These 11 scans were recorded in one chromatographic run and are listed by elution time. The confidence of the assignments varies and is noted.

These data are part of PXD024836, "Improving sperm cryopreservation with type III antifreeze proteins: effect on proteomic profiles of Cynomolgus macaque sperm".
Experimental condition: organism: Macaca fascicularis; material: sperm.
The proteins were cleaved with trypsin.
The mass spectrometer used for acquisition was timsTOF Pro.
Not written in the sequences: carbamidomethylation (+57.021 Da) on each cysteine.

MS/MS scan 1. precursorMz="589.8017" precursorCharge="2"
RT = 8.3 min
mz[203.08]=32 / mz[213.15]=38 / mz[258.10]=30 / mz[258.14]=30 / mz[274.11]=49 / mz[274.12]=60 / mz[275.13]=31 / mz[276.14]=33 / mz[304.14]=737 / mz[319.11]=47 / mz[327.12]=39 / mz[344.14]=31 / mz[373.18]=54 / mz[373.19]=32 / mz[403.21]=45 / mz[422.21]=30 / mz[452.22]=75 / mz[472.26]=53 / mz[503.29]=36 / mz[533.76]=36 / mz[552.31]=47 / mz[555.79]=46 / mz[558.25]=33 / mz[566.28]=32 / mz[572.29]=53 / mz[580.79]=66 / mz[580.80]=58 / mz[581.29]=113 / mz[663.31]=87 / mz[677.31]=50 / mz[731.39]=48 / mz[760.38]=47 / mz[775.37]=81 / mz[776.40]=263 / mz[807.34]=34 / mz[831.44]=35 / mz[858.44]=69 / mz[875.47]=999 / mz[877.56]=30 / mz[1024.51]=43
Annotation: 503.29 (y4+); 663.31 (y5+ +C); 776.40 (y6+ +L); 875.47 (y7+ +V); 304.14 (b3+ +S[Dehydrated]PH); 403.21 (b4+ +V); 775.37 (b7+ +LCV); 858.44 (y7-NH3+); 276.14 (a3+); 580.80 (precursor-H2O++); 581.29 (precursor-NH3++)
Candidate: S[Dehydrated]PHVLCVTQR (40%)

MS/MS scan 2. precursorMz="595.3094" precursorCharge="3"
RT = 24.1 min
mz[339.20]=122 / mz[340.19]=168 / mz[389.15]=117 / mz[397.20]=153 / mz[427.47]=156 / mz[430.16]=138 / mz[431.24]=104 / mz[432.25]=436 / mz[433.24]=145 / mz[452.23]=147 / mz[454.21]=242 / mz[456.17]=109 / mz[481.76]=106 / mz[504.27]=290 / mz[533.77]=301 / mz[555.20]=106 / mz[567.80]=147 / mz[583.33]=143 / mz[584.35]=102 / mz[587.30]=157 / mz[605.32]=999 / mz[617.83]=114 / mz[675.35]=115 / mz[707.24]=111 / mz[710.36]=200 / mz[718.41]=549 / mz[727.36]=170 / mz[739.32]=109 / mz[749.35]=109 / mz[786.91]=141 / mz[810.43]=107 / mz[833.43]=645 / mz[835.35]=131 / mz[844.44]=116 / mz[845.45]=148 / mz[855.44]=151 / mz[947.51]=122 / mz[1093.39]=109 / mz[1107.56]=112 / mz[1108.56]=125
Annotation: 433.24 (y4+); 504.27 (y5+ +A); 605.32 (y6+ +T); 718.41 (y7+ +I); 833.43 (y8+ +D); 786.91 (y14++); 340.19 (b3+ +PNK); 533.77 (b9++); 587.30 (y6-H2O+); 389.15 (CLD internal)
Candidate: PNKPLQCLDITATGQK (90%)
Monoisotopic mass: 1782.9298 Da; Bond coverage: 7 of 15

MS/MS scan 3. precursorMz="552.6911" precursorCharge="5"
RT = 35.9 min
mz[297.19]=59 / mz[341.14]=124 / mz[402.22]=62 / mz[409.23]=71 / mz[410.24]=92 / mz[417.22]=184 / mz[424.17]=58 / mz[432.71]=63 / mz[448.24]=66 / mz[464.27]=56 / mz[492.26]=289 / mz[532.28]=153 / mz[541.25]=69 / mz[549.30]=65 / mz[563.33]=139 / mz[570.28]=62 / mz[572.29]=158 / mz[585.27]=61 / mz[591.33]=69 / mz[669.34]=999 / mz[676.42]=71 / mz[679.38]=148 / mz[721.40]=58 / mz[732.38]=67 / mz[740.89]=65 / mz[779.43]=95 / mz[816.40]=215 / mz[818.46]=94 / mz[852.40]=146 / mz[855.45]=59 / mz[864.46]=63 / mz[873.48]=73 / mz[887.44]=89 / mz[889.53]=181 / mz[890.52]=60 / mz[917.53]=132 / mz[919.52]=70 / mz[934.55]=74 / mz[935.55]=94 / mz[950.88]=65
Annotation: 409.23 (y3+ +RPH); 572.29 (y4+ +Y); 669.34 (y5+ +P); 816.40 (y6+ +F); 887.44 (y7+ +A); 492.26 (b4+); 591.33 (b5+ +V); 818.46 (b7+ +IN); 917.53 (b8+ +V); 563.33 (b10-NH3++); 889.53 (a8+); 549.30 (precursor-NH3^5); 417.22 (PYR internal); 541.25 (PNETV internal)
Candidate: RPTHVINVKPNETVWTAFPYRPH (90%)
Monoisotopic mass: 2758.4456 Da; Bond coverage: 9 of 22

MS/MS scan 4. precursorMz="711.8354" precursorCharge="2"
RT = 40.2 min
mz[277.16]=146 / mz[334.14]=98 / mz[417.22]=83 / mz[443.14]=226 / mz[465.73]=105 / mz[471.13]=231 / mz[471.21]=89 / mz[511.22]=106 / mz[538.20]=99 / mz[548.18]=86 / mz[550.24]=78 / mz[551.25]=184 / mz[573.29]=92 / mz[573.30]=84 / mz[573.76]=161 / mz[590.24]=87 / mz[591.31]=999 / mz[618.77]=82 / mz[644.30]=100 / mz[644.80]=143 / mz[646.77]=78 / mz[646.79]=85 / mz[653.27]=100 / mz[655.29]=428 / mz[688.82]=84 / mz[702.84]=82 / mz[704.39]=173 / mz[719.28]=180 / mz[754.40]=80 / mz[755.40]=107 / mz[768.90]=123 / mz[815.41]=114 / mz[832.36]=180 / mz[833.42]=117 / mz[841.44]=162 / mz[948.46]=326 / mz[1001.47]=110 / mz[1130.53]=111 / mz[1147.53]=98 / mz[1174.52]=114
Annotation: 591.31 (y5+); 704.39 (y6+ +L); 833.42 (y7+ +E); 417.22 (y7++); 948.46 (y8+ +D); 573.76 (y10++ +S[Dehydrated]E); 655.29 (y11++ +Y); 590.24 (b5+); 719.28 (b6+ +E); 832.36 (b7+ +L); 573.30 (y5-H2O+); 465.73 (y8-H2O++); 702.84 (precursor-H2O++); 443.14 (S[Dehydrated]EDE internal)
Candidate: LYS[Dehydrated]EDELPAEFK (50%) or LYSE[Dehydrated]DELPAEFK (35%)
The fragments leave the site open.

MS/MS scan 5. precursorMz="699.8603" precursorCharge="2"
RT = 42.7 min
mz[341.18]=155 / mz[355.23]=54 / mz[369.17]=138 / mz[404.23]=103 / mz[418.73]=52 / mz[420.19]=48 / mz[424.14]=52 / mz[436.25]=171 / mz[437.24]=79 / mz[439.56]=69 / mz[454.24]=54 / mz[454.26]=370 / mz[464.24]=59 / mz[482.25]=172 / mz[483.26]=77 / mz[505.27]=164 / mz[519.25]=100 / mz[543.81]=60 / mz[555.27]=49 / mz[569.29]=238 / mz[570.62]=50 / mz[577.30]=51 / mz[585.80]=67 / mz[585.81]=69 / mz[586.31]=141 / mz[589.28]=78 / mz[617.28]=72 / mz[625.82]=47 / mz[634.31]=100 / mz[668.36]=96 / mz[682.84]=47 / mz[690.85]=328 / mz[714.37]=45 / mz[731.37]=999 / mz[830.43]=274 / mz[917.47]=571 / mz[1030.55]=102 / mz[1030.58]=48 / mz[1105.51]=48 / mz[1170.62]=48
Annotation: 404.23 (y3+ +WAK); 505.27 (y4+ +T); 634.31 (y5+ +E); 731.37 (y6+ +P); 830.43 (y7+ +V); 917.47 (y8+ +S); 1030.55 (y9+ +I); 585.81 (y11++ +GT[Dehydrated]); 369.17 (b4+); 569.29 (b6+ +IS); 668.36 (b7+ +V); 464.24 (b5-H2O+); 690.85 (precursor-H2O++)
Candidate: IDGT[Dehydrated]ISVPETWAK (75%) or ID[Dehydrated]GTISVPETWAK (15%)
The fragments leave the site open.

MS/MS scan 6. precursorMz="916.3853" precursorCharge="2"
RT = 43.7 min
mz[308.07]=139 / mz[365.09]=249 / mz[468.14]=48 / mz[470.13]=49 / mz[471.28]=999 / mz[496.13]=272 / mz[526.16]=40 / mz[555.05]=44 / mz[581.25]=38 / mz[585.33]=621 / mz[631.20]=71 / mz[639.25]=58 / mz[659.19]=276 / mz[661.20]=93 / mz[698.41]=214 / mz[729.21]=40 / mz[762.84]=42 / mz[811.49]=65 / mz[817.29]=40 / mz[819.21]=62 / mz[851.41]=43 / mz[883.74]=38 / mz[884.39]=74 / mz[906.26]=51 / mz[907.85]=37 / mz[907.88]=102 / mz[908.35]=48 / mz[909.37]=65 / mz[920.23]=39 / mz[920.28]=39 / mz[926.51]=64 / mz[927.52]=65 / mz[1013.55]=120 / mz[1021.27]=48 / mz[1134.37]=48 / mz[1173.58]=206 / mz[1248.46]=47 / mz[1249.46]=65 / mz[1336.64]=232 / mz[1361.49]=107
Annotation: 471.28 (y4+); 585.33 (y5+ +N); 698.41 (y6+ +L); 811.49 (y7+ +L); 926.51 (y8+ +D); 1013.55 (y9+ +S); 1173.58 (y10+ +C); 1336.64 (y11+ +Y); 762.84 (y13++ +GM); 308.07 (b2+ +M[Oxidation]C); 365.09 (b3+ +G); 496.13 (b4+ +M); 659.19 (b5+ +Y); 819.21 (b6+ +C); 906.26 (b7+ +S); 1021.27 (b8+ +D); 1134.37 (b9+ +L); 1361.49 (b11+ +LN); 884.39 (precursor-CH4SO++); 907.88 (precursor-NH3++); 927.52 (y8+ 13C)
Candidate: M[Oxidation]CGMYCSDLLNPNLK (98%)
Monoisotopic mass: 1830.7773 Da; Bond coverage: 10 of 14

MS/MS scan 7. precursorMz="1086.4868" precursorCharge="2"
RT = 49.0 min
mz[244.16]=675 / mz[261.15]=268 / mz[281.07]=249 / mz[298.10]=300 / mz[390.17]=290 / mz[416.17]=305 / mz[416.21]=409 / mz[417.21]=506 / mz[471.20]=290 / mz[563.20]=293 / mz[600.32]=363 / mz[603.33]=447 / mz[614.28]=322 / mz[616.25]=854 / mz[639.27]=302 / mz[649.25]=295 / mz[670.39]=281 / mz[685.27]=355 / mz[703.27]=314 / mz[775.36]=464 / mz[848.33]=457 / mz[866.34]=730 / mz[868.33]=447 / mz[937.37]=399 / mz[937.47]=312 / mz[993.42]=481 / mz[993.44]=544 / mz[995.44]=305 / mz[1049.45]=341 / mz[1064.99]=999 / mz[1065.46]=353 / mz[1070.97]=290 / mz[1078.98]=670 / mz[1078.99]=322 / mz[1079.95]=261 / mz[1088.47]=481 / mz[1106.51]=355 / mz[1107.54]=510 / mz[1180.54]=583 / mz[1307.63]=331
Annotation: 244.16 (y2+ +PK); 416.21 (y4+ +GD); 775.36 (y7+ +K[Carbamyl]GM); 993.44 (y9+ +SM); 1106.51 (y10+ +I); 416.17 (b4+); 616.25 (b6+ +AE); 703.27 (b7+ +S); 866.34 (b8+ +Y); 298.10 (b3-NH3+); 685.27 (b7-H2O+); 848.33 (b8-H2O+); 390.17 (SMK[Carbamyl] internal)
Candidate: AQDTAESYSLISMK[Carbamyl]GMGDPK (40%)

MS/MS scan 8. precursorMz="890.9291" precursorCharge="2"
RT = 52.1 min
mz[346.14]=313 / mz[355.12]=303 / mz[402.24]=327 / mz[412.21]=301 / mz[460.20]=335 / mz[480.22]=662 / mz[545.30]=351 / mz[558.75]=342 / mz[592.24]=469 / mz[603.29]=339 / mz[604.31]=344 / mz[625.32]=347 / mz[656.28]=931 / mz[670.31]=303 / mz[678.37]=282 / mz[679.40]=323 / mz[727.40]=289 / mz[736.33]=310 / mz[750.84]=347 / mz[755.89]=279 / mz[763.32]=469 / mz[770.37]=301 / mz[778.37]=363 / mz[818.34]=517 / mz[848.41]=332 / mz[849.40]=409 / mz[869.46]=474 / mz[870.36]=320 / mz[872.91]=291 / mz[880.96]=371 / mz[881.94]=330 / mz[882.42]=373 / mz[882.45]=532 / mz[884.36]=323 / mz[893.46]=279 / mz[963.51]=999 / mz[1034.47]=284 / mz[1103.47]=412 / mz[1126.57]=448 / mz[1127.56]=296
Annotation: 402.24 (y4+); 963.51 (y9+); 1126.57 (y10+ +Y); 818.34 (b7+); 1103.47 (b10+ +GLD); 882.42 (precursor-NH3++)
Candidate: PESGHFYGLDLYGGLR (80%)

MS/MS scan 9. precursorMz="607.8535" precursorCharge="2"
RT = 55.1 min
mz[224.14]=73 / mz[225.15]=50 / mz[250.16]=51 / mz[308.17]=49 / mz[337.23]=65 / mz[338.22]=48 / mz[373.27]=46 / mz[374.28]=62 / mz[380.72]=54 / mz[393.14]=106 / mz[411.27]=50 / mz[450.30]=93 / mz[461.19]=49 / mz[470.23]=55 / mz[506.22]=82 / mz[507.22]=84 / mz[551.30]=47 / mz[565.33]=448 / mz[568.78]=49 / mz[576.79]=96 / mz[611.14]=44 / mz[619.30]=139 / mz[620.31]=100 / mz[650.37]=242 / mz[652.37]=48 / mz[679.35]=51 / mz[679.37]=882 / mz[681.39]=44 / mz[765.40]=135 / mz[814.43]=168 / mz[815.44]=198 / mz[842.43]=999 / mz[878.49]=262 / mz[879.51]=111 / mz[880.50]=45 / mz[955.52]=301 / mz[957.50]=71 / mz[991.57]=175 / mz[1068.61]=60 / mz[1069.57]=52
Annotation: none
Candidate: not identified

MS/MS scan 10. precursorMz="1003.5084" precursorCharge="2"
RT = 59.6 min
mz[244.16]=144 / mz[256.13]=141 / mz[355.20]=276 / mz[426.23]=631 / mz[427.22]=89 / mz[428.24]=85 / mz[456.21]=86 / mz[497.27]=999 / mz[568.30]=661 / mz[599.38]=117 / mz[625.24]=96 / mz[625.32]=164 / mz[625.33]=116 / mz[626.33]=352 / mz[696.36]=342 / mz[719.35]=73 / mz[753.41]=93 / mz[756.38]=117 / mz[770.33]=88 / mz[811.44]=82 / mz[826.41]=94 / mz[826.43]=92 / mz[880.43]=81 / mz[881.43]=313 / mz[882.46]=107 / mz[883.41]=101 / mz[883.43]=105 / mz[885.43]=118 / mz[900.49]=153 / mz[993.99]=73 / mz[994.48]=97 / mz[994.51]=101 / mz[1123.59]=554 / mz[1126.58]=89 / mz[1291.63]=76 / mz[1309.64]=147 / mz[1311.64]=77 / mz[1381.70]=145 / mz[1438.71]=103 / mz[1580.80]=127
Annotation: 244.16 (y2+ +PK); 599.38 (y5+ +ELL); 811.44 (y7+ +PD); 1123.59 (y10+ +PQS); 1309.64 (y12+ +GE); 719.35 (y14++ +GA); 626.33 (b8+); 883.43 (b11+ +AGE); 1291.63 (y12-H2O+); 994.51 (precursor-H2O++)
Candidate: [Carbamyl]-AAAVAAAGAGEPQSPDELLPK (30%)

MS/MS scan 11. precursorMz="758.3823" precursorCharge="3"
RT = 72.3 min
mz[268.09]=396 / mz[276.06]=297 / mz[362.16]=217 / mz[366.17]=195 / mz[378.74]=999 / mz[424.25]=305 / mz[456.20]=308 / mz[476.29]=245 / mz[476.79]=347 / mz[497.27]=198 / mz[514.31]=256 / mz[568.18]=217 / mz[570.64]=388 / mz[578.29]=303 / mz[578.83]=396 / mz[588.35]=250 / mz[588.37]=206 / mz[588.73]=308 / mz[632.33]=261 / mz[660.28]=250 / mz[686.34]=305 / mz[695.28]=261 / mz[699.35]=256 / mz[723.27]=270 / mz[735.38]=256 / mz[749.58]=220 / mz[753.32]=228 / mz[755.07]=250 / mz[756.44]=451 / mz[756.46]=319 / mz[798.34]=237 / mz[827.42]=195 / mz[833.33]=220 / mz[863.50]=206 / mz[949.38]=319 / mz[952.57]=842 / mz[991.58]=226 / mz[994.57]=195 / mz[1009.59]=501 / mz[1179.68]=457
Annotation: 588.37 (y6+); 756.46 (y8+ +PA); 378.74 (y8++); 952.57 (y10+ +PV); 476.79 (y10++); 1009.59 (y11+ +G); 1179.68 (y13+ +GI); 991.58 (y11-H2O+); 497.27 (PAISGA internal)
Candidate: FVSGCDPSIMGIGPVPAISGALK (60%)